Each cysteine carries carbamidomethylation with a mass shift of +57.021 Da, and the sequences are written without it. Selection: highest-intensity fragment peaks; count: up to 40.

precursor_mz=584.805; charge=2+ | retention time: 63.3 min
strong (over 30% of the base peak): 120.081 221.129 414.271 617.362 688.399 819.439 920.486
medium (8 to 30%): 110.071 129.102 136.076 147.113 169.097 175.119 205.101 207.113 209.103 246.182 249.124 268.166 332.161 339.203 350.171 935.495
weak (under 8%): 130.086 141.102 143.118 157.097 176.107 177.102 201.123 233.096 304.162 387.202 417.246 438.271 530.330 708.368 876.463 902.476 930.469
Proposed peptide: TFTMASIIER
Probability correct: 0.99
Formula: C51H85N13O16S
Share of listed intensity explained: 63%
Bond coverage: 8 of 9
Source protein: UvrABC system protein B (uvrB, A0A857DK87)
Neutral mass: 1167.595 Da
Order not fixed by the main ion series: T1-F2
Peak annotations: 221.129 is a2, 920.486 is y8, 688.399 is y6, 819.439 is y7, 617.362 is y5, 120.081 is imm F, 249.124 is b2, 175.119 is y1, 332.161 is b3-18, 205.101 is int. TM-28, 350.171 is b3, 530.330 is y4, 417.246 is y3, 201.123 is int. SI, 233.096 is int. TM, 902.476 is y8-18, 304.162 is y2

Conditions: The biological source of the sample is Dehalobacter restrictus. The enzyme used for digestion was trypsin. Fragmentation by HCD; spectra measured on Orbitrap Exploris 480.